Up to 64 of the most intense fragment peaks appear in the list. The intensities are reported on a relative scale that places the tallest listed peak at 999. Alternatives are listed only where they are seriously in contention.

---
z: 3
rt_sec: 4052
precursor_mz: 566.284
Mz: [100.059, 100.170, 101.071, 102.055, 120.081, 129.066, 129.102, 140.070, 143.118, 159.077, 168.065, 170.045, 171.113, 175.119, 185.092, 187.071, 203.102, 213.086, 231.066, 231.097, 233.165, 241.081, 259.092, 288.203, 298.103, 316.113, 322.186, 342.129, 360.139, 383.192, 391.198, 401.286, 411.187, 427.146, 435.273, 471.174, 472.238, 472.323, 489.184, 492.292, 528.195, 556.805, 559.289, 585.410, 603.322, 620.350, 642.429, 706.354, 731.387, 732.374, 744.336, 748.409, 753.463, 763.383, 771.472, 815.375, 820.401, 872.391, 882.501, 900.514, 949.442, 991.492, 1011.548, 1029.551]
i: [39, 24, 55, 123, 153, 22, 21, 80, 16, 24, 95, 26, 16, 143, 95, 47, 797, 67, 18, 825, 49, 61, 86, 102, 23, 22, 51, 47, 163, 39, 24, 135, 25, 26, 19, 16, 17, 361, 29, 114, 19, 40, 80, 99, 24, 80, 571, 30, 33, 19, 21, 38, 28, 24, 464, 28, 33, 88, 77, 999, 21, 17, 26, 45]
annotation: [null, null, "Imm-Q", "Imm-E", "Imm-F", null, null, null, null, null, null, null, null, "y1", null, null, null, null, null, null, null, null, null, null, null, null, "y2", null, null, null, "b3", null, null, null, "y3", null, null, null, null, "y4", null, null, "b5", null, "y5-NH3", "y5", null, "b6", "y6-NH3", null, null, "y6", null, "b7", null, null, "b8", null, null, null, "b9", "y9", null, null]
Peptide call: KFDPAFGGEQQGIFR
Reliability: 90%
Could also be: none found
Formula: C78H113N21O22
Monoisotopic mass: 1695.8369 Da
Intensity explained: 15%
Bond coverage: 11 of 14
Measured neutral mass: 1695.830 Da
Residues the ladder does not order: K1-D3, P4-A5
Probably co-isolated: TEEEGLALIR, charge 2, m/z 565.80; its peaks: b2 231.097, y2 288.203, b3 360.139, y3 401.286, y4 472.323, b4 489.184, y5 585.410, y6 642.429, y7 771.472, y8 900.514, y9 1029.551

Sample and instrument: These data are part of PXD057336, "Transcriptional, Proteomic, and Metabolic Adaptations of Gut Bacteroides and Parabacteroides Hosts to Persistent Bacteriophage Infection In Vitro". Digestion of the proteins employed trypsin. Mass spectrometer: Orbitrap Exploris 480. Fragmentation method: HCD.